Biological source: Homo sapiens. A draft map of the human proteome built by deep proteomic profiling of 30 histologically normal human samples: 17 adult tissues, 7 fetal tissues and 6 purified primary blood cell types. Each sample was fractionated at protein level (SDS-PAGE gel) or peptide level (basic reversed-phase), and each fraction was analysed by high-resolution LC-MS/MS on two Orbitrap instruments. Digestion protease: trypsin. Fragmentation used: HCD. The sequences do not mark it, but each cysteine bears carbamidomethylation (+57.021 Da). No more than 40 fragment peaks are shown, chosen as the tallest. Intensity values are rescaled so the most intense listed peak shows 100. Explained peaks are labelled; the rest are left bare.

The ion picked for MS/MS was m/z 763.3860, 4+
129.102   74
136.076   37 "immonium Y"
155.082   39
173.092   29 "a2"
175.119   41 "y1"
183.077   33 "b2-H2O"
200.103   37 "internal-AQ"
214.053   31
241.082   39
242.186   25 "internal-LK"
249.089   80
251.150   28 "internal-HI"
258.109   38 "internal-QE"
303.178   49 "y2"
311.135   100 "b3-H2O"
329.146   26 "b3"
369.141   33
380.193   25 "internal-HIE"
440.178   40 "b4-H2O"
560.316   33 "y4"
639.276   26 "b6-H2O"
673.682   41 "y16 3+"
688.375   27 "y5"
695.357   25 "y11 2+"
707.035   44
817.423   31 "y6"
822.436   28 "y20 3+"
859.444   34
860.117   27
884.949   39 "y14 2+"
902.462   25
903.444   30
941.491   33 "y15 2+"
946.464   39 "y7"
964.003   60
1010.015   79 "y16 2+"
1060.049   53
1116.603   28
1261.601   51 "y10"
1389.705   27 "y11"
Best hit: EAQEQAYLVHIEHLKSEVEEQKEQR
Estimated probability: 0.99
PTMs: none
Elemental formula: C131H208N38O46
Monoisotopic mass: 3049.5105 Da
Precursor mass error: +1.4 ppm
Cleavages seen: 13 of 24
Source protein: Colorectal mutant cancer protein (MCC, P23508)
Protein positions: 654-678
Protein's organism: Homo sapiens
Measured neutral mass: 3049.515 Da
Stretches of unproven order: E1-Q3, E4-Q5, A6-V9, E12-L14, S16-V18, K22-E23